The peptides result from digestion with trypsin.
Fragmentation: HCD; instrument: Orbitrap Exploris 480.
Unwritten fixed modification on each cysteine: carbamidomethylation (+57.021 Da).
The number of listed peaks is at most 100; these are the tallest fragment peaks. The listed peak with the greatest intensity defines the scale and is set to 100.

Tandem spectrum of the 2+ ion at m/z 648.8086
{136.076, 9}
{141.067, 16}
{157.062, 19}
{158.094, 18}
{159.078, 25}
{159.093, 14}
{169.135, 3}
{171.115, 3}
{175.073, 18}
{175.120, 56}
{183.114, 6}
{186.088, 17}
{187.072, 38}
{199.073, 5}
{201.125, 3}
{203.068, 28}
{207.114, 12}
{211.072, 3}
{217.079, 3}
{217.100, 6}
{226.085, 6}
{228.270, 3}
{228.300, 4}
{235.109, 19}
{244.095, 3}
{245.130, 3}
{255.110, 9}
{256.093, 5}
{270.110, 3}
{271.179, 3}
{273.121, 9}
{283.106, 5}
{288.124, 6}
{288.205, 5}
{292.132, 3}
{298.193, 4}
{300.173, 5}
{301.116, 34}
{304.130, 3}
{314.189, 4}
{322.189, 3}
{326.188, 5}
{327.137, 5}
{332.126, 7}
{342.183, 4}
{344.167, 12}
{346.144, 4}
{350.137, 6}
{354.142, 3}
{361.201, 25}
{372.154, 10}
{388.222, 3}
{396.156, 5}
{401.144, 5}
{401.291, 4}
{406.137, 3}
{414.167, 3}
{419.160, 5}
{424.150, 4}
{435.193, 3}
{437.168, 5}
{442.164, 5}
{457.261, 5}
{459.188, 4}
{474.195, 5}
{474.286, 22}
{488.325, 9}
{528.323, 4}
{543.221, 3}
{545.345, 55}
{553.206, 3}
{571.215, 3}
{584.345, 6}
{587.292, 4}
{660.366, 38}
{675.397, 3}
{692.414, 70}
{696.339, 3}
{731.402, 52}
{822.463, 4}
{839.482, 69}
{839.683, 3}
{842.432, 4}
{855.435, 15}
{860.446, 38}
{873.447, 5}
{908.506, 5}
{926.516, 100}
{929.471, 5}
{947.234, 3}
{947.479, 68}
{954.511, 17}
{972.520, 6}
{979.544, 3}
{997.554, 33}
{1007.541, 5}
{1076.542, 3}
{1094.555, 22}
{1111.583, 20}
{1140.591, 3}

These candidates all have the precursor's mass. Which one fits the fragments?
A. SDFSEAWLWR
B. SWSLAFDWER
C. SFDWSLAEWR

A - SDFSEAWLWR.

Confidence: near certain
Peak identities: 947.479 is y7+; 175.120 is y1+; 731.402 is y5+; 660.366 is y4+; 860.446 is y6+; 203.068 is b2+; 361.201 is y2+; 1094.555 is y8+; 474.286 is y3+; 158.094 is y1-NH3+; 175.073 is a2+; 159.093 is immonium W; 332.126 is b3-H2O+; 350.137 is b3+; 929.471 is y7-H2O+; 419.160 is b4-H2O+; 457.261 is y3-NH3+; 437.168 is b4+; 842.432 is y6-H2O+; 435.193 is int(FSEA); 1076.542 is y8-H2O+